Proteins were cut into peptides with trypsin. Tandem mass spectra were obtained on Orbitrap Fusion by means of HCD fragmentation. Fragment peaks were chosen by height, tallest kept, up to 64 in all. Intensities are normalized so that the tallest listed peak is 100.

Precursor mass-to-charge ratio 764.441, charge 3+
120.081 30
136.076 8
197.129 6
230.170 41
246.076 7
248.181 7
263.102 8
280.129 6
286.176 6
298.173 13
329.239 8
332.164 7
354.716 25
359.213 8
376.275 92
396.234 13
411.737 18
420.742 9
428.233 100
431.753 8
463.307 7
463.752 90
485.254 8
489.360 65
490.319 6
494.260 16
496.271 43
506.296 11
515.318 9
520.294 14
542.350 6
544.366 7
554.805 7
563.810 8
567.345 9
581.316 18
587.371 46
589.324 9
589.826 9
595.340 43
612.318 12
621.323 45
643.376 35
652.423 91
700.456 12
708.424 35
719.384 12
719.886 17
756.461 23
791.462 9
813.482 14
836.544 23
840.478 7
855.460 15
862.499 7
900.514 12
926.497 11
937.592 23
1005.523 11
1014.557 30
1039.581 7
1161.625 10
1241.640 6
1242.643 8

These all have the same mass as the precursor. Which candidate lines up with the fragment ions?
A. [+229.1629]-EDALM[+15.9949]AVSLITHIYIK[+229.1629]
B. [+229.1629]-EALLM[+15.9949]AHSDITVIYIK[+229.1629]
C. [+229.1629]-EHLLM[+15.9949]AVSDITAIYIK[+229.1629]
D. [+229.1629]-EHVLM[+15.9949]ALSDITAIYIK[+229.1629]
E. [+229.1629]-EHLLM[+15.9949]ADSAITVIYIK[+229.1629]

The answer is D. Matched b and y ions by option: 4 for A, 4 for B, 12 for C, 20 for D and 5 for E.

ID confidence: firm, 99%
Peak annotations: 428.233 -> b5^2, 376.275 -> y1, 652.423 -> y3, 463.752 -> b6^2, 489.360 -> y2, 621.323 -> b9^2, 496.271 -> b2, 595.340 -> b3, 230.170 -> intact tag, 708.424 -> b4, 354.716 -> b4^2, 937.592 -> y6, 836.544 -> y5, 719.886 -> b11-H2O^2 isotope, 855.460 -> b5, 520.294 -> b7^2, 298.173 -> b3^2, 719.384 -> b11-H2O^2, 612.318 -> b9-H2O^2, 926.497 -> b6, 791.462 -> b5-CH4SO, 567.345 -> a3, 1242.643 -> b9 isotope, 359.213 -> b1, 563.810 -> b8^2, 136.076 -> Imm-Y, 332.164 -> internal-LM[+15.9949]A, 554.805 -> b8-H2O^2, 840.478 -> y13-NH3^2, 1039.581 -> b7, 862.499 -> b6-CH4SO, 1241.640 -> b9, 286.176 -> internal-ITA